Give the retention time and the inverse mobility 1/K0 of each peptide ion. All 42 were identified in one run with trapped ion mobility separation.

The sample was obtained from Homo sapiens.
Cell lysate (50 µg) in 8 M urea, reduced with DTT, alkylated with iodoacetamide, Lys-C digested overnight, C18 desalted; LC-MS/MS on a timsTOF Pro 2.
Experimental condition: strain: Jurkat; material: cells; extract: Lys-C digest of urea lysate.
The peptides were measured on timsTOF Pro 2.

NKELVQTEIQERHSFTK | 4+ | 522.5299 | 21.6 min | 0.790
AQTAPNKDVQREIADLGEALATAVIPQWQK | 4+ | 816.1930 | 50.6 min | 1.028
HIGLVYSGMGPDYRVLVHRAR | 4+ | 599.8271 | 27.9 min | 0.911
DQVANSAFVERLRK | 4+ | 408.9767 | 25.5 min | 0.712
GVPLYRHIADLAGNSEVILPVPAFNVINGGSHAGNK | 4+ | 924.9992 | 43.6 min | 1.116
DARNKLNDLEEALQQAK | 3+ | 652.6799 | 33.5 min | 0.875
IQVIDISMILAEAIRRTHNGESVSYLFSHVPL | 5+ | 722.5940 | 55.0 min | 0.905
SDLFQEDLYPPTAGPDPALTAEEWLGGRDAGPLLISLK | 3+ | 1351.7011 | 53.1 min | 1.203
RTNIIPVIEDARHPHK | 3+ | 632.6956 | 22.5 min | 0.933
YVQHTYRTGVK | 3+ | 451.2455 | 13.7 min | 0.733
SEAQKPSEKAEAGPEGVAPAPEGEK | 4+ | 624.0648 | 18.3 min | 0.959
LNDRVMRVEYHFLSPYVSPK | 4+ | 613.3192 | 33.5 min | 0.925
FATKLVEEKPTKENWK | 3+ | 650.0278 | 33.3 min | 0.904
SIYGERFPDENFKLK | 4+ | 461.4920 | 30.0 min | 0.794
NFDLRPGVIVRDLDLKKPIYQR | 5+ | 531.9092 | 36.0 min | 0.826
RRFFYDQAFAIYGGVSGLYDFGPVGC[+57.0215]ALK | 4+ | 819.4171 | 46.0 min | 1.075
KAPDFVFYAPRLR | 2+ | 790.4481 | 33.0 min | 1.090
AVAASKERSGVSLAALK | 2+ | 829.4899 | 22.3 min | 1.103
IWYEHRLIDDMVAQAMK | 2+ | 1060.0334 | 39.3 min | 1.229
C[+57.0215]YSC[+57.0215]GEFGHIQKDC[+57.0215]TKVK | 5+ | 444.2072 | 20.1 min | 0.793
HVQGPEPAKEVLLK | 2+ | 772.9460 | 22.3 min | 1.048
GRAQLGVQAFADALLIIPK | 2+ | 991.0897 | 48.2 min | 1.228
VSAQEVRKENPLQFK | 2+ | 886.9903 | 24.6 min | 1.143
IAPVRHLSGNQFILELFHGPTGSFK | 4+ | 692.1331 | 40.2 min | 0.950
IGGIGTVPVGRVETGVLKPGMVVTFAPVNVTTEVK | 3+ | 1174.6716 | 41.8 min | 1.256
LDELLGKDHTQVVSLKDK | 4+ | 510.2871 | 25.6 min | 0.839
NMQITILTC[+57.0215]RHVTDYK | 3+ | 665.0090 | 29.3 min | 0.903
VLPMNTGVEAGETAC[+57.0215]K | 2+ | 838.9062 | 26.5 min | 1.059
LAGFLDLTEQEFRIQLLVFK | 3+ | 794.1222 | 54.1 min | 1.017
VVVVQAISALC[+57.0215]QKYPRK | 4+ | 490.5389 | 31.9 min | 0.785
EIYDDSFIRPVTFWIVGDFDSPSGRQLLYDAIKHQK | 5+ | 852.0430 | 49.2 min | 1.078
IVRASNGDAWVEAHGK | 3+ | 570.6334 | 20.1 min | 0.900
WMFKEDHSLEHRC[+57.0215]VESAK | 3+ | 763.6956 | 22.6 min | 0.986
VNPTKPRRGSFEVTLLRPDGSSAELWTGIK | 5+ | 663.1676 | 34.2 min | 0.959
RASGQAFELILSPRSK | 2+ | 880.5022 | 29.8 min | 1.101
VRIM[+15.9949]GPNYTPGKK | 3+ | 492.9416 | 18.8 min | 0.807
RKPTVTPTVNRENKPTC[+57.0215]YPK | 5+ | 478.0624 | 16.0 min | 0.827
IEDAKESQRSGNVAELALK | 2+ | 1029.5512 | 23.6 min | 1.203
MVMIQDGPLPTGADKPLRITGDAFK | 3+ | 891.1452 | 36.3 min | 0.973
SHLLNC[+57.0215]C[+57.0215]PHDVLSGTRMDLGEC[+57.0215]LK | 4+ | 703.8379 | 31.3 min | 0.982
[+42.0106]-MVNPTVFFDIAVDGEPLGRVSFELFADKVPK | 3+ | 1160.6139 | 62.5 min | 1.190
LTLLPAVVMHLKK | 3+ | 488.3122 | 36.4 min | 0.792